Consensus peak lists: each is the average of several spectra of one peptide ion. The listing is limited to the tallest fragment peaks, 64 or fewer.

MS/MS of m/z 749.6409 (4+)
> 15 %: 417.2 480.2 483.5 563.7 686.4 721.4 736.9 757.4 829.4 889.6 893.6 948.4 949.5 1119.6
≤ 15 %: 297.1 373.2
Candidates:
1) AHEAAIQQVKPGNQM(+15.99)SAVYQAAVAVIER [90%]
Modified residues: oxidation on M15
Calculated mass: 2994.5345 Da
Bond coverage: 10 of 27
Protein: FACT complex subunit SPT16 (SPT16, Q8H6B1)
Fragment matches:
y7: 757.4
y6: 686.4
b17^2: 889.6
b14^2: 736.9
y10: 1119.6
b5: 480.2
b9: 948.4
y3: 417.2
b9 isotope: 949.5
b7: 721.4
b6^2: 297.1

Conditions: The sample material stems from Zea mays. Fragmented by HCD. Fragment m/z values are accurate only to about 0.5.